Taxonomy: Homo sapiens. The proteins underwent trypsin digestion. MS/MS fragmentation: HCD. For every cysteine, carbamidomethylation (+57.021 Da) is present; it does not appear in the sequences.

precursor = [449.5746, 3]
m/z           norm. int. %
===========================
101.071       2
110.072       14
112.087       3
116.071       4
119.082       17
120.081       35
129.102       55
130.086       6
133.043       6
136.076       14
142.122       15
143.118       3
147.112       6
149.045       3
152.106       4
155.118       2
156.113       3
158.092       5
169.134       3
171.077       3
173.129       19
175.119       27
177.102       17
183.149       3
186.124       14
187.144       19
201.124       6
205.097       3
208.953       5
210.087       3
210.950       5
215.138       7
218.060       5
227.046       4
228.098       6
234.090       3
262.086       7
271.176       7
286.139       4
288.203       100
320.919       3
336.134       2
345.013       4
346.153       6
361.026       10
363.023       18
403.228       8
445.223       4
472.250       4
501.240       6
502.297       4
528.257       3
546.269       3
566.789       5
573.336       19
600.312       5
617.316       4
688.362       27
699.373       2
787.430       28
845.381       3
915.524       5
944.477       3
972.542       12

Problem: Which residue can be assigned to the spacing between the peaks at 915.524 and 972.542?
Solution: The separation is 57.018, consistent with glycine (G) at residue mass 57.021.

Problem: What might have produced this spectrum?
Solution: ITCGKVDAVDLR
Conf.: 99%

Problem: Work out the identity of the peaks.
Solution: 288.203 (y2), 787.430 (y7), 175.119 (y1), 688.362 (y6), 187.144 (a2), 573.336 (y5), 186.124 (int GK), 972.542 (y9), 403.228 (y3), 262.086 (int TC), 271.176 (y2-17), 215.138 (b2), 133.043 (immonium C(cam)), 346.153 (int CGK), 566.789 (y10(2+)), 915.524 (y8), 218.060 (int CG), 158.092 (y1-17), 286.139 (int VDA), 445.223 (int CGKV), 502.297 (y4), 617.316 (y11(2+)), 944.477 (b9), 112.087 (immonium R-17), 234.090 (int TC-28)

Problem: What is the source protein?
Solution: Zinc finger FYVE domain-containing protein 16 (ZFYVE16, Q7Z3T8), residues 1368 to 1379.